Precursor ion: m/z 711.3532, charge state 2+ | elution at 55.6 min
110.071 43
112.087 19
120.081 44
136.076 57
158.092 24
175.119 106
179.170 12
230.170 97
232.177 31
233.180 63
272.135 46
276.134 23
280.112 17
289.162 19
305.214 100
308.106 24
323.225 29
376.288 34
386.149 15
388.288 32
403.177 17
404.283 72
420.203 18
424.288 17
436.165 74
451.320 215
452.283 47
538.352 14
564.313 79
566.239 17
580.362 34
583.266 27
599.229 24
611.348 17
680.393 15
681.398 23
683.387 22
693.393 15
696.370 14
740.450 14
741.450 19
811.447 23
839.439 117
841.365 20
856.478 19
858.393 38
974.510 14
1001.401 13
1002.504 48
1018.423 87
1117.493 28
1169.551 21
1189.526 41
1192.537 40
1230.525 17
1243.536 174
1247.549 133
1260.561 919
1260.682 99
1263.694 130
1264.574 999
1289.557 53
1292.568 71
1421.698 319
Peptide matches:
* [+304.2071]-VC[+57.0215]FQYMNR | 99%
Calculated mass: 1420.6916 Da; Mass error: +0.2 ppm; Bonds covered: 6 of 7; Protein: Protein-arginine deiminase type-2 (Padi2, P20717); Species: Rattus norvegicus; Observed mass: 1420.692 Da; Order not fixed by the main ion series: F3-Q4
Fragment assignments:
- y1 +R, 175.119
- y2 +N, 289.162
- y3 +M, 420.203
- y4 +Y, 583.266
- y6 +FQ, 858.393
- y7 +C[+57.0215], 1018.423
- b1 +[+304.2071]-V, 404.283
- b2 +C[+57.0215], 564.313
- b4 +FQ, 839.439
- b5 +Y, 1002.504
- y1-NH3, 158.092
- y2-NH3, 272.135
- y3-NH3, 403.177
- y4-NH3, 566.239
- y6-NH3, 841.365
- y7-NH3, 1001.401
- a1, 376.288
- a3, 683.387
- a4, 811.447
- a5, 974.510
- p, 1421.698
- R-NH3 immonium, 112.087
- F immonium, 120.081
- Y immonium, 136.076
- tag ion, 305.214

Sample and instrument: Origin (species): Rattus norvegicus. Experimental condition: material: hippocampus; time: aged (70 weeks old at start); tmt mix: ethanol gavage and water gavage rats; fraction: 11. The digestion used trypsin. Measured on Q Exactive HF.